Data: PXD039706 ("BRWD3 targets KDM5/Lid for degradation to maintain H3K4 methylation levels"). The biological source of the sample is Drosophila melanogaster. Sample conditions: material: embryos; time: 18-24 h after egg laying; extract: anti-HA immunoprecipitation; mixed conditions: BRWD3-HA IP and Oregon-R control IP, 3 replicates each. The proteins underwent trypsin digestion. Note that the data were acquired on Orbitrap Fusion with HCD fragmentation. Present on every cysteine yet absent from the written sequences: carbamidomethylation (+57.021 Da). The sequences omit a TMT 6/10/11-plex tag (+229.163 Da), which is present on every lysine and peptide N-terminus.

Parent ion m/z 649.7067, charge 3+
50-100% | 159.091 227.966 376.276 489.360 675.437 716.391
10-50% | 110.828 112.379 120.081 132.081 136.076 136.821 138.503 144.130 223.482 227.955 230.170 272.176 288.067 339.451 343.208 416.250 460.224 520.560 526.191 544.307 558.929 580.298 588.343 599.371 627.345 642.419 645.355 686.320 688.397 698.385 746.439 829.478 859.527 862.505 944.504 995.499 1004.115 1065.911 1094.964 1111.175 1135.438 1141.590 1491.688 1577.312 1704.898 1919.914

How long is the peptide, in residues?
A total of 12 residues.

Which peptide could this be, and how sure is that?
#1 WQTAIDNTLWLK, probability 0.99

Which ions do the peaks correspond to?
159.09 Imm-W | 230.17 tag ion | 376.28 y1 | 416.25 b1 | 489.36 y2 | 544.31 b2 | 627.35 b3-H2O | 645.36 b3 | 675.44 y3 | 688.40 a4 | 698.39 b4-H2O | 716.39 b4 | 829.48 b5 | 944.50 b6 | 1141.59 b8-H2O

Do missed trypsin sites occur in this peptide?
None were missed.

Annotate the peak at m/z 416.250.
m/z 416.250 corresponds to b1, i.e. the first residue (W), charge 1+.

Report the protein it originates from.
phosphatidylinositol-3,5-bisphosphate 3-phosphatase (mtm, Q9VMI9), residues 359 to 370.